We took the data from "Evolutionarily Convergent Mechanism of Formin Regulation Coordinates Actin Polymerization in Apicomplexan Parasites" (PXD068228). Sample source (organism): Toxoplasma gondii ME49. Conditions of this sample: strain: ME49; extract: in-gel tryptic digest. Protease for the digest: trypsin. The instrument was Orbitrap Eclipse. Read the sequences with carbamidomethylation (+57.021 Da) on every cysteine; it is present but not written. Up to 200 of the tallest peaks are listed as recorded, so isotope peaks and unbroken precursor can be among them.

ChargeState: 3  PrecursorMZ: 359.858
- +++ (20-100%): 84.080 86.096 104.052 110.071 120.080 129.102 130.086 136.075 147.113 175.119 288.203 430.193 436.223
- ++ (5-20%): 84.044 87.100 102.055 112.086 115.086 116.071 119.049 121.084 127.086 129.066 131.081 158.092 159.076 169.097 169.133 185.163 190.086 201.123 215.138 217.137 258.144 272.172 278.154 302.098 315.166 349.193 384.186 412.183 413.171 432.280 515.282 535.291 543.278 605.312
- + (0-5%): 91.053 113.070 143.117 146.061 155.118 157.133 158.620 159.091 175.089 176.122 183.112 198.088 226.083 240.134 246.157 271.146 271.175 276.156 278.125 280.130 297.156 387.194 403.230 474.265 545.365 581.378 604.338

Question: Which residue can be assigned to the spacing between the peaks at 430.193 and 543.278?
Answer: A residue mass of 113.084, that of leucine or isoleucine (L/I), matches the observed gap of 113.085.

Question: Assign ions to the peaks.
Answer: 147.113 y1; 278.154 y2; 349.193 y3; 436.223 y4; 535.291 y5; 315.166 b3; 430.193 b4; 543.278 b5; 129.102 y1-H2O; 130.086 y1-NH3; 169.097 b2-NH3; 297.156 b3-H2O; 412.183 b4-H2O; 413.171 b4-NH3; 515.282 a5; 240.134 internal-VSA-H2O; 258.144 internal-VSA; 302.098 internal-GED; 84.044 E-H2O immonium; 84.080 K-NH3 immonium; 86.096 L/I immonium; 102.055 E immonium; 104.052 M immonium; 87.100 L/I immonium isotope

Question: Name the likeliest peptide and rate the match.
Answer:
1. KGEDIVSAMK - 99%

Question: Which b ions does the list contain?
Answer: b3, b4 and b5.

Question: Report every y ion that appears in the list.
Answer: y1, y2, y3, y4 and y5.

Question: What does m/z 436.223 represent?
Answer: m/z 436.223 = y4; the last 4 residues (SAMK), charge 1+.

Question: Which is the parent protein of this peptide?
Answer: DnaJ family chaperone, putative (TGME49_311240, A0A125YKU4), residues 125 to 134.